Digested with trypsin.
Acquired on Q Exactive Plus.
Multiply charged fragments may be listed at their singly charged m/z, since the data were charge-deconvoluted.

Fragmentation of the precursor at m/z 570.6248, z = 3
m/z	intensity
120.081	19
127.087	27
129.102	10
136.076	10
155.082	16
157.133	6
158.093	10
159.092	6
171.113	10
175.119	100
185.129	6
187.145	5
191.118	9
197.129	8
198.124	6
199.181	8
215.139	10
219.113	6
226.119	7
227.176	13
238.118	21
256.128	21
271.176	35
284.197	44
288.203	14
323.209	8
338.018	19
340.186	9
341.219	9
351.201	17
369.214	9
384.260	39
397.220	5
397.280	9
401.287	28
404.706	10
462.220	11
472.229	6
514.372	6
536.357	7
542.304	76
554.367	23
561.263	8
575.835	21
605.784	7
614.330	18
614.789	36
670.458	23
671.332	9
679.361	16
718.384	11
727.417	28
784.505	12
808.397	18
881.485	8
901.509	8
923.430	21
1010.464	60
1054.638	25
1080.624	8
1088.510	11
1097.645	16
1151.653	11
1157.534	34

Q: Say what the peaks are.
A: 175.119 y1, 542.304 y6, 679.361 y7, 340.186 y7^2, 404.706 y8^2, 923.430 y9, 462.220 y9^2, 1010.464 y10, 1157.534 y11, 614.789 y12^2, 671.332 y13^2, 155.082 b2, 256.128 b3, 369.214 b4, 158.093 y1-NH3, 605.784 y12-H2O^2, 238.118 b3-H2O, 351.201 b4-H2O, 127.087 a2, 341.219 a4, 157.133 int IA-CO, 185.129 int IA, 187.145 int TL-CO, 191.118 int AF-CO, 197.129 int TL-H2O, 199.181 int LI-CO, 215.139 int TL, 219.113 int AF, 226.119 int PGA, 227.176 int LI, 120.081 F immonium

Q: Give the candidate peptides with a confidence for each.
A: {"GPTLIAFSN(+0.98)EHPGAAAR": 0.99}

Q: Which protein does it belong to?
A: Large ribosomal subunit protein uL10 (rplJ, Q9HWC7), residues 78 to 94.